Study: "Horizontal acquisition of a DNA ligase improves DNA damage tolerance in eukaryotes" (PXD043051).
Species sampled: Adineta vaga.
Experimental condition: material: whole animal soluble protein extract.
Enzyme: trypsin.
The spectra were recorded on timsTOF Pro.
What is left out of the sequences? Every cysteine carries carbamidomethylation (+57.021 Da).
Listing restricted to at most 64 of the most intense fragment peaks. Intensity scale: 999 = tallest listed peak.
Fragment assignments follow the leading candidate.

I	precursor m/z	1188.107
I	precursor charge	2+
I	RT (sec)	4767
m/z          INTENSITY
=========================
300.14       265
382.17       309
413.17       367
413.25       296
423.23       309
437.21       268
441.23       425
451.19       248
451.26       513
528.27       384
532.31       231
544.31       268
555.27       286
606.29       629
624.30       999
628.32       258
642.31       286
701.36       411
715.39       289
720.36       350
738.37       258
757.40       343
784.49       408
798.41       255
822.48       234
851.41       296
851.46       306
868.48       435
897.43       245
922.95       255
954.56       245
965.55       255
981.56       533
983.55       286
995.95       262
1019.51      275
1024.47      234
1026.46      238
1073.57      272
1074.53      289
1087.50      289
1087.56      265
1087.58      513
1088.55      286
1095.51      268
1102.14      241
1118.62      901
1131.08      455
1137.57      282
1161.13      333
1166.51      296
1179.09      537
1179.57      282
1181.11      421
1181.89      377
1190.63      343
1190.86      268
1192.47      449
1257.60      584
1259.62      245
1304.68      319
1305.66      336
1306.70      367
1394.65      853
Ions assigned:
ion	m/z
y3 +LYR	451.26
y5 +SY	701.36
y10	1257.60
y11 +H	1394.65
y18++	1087.56
y19++ +S	1131.08
b6	642.31
b8 +LL	868.48
b9 +L	981.56
b10 +H	1118.62
b12 +GE	1304.68
b18++	1019.51
b6-H2O	624.30
b7-NH3	738.37
b8-NH3	851.46
parent-H2O++	1179.09
parent-NH3++	1179.57
int. LHGE	437.21
Best hit: NSPETILLLHGEPSWSYLYR
Probability correct: 99%
Modifications: none; Chemical formula: C110H163N27O32; Cleavages seen: 10 of 19; From protein: AB hydrolase-1 domain-containing protein (EDS130_LOCUS34787, A0A814EE04); Position in protein: 54-73; Measured neutral mass: 2374.199 Da; Order not shown by the fragments: P3-I6, G11-E12, P13-W15, S16-Y17, Y19-R20